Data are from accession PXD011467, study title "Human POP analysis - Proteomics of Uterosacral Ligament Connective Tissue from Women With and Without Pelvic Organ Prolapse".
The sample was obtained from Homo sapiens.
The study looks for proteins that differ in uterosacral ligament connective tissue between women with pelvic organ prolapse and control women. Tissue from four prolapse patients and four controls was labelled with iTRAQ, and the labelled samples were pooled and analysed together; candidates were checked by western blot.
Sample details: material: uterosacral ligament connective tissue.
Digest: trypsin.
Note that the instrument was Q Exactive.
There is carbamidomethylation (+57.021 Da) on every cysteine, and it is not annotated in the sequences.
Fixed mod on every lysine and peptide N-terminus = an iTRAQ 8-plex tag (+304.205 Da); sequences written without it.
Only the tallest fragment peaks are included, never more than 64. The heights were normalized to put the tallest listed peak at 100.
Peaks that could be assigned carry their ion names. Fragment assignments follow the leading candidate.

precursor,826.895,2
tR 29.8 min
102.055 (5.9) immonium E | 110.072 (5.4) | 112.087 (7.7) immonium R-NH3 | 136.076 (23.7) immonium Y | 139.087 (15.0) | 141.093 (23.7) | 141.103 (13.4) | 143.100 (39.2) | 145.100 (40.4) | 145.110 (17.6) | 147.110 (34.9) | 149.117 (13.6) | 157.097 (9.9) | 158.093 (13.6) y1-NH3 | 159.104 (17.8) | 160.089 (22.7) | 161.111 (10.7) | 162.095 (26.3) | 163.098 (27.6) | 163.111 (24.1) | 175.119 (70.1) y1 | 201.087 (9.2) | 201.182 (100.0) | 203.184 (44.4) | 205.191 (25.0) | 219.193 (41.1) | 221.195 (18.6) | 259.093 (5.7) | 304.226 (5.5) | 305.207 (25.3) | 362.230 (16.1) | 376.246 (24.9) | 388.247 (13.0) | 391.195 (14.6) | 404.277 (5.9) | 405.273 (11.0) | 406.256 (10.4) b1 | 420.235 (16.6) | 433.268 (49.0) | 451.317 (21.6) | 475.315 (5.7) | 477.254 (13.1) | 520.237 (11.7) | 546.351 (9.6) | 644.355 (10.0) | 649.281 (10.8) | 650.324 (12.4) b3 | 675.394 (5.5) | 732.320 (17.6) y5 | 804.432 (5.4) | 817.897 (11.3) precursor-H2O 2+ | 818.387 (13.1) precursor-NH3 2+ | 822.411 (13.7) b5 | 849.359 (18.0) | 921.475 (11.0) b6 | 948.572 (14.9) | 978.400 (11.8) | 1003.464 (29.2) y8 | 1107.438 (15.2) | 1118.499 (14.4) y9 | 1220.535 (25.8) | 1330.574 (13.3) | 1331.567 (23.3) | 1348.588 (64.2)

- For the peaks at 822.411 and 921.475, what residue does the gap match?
  The residue matching the gap of 99.064 is valine (V), residue mass 99.068.

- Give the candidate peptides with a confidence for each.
  TEDTAVYYCAR (0.99)

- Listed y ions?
  y1, y5, y8 and y9.

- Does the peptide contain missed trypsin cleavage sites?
  No missed sites.

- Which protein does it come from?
  Immunoglobulin heavy variable 3-72 (IGHV3-72, A0A0B4J1Y9), residues 109 to 119.

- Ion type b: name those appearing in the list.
  b1, b3, b5 and b6.